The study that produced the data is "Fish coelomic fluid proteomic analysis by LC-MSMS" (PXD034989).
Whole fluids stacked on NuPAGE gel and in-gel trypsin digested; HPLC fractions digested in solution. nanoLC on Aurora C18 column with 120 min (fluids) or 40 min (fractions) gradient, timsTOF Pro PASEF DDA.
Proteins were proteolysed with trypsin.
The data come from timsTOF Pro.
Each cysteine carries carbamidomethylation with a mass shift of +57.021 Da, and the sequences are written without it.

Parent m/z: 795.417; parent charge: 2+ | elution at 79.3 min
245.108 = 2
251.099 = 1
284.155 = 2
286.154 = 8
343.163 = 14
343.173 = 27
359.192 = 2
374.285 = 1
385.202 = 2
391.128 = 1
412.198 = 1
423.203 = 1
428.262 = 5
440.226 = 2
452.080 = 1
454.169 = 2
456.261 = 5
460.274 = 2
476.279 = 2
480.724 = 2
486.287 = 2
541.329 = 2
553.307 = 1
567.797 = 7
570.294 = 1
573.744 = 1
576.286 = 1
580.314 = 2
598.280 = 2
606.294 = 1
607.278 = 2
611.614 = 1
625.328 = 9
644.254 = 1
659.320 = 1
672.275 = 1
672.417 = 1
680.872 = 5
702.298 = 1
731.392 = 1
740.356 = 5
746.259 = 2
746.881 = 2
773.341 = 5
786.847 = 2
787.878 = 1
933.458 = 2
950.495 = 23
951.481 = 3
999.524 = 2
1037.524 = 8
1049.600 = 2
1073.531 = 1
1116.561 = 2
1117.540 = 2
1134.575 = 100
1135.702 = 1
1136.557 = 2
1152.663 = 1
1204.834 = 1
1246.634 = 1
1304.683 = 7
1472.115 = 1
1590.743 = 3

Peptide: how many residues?
Its length is 14 residues.

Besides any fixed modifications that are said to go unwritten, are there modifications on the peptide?
No reportable modification.

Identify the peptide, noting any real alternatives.
VWGIPSPIDSVYTR, probability 99%

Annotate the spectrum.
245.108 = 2 none
251.099 = 1 none
284.155 = 2 none
286.154 = 8 b2
343.163 = 14 none
343.173 = 27 b3
359.192 = 2 none
374.285 = 1 none
385.202 = 2 none
391.128 = 1 none
412.198 = 1 none
423.203 = 1 none
428.262 = 5 a4
440.226 = 2 none
452.080 = 1 none
454.169 = 2 none
456.261 = 5 b4
460.274 = 2 none
476.279 = 2 none
480.724 = 2 none
486.287 = 2 none
541.329 = 2 none
553.307 = 1 b5
567.797 = 7 y10^2
570.294 = 1 none
573.744 = 1 none
576.286 = 1 none
580.314 = 2 none
598.280 = 2 none
606.294 = 1 none
607.278 = 2 none
611.614 = 1 none
625.328 = 9 y5
644.254 = 1 none
659.320 = 1 none
672.275 = 1 none
672.417 = 1 none
680.872 = 5 none
702.298 = 1 none
731.392 = 1 none
740.356 = 5 y6
746.259 = 2 none
746.881 = 2 none
773.341 = 5 none
786.847 = 2 none
787.878 = 1 none
933.458 = 2 y8-NH3
950.495 = 23 y8
951.481 = 3 none
999.524 = 2 none
1037.524 = 8 y9
1049.600 = 2 none
1073.531 = 1 none
1116.561 = 2 y10-H2O
1117.540 = 2 y10-NH3
1134.575 = 100 y10
1135.702 = 1 none
1136.557 = 2 none
1152.663 = 1 none
1204.834 = 1 none
1246.634 = 1 none
1304.683 = 7 y12
1472.115 = 1 none
1590.743 = 3 none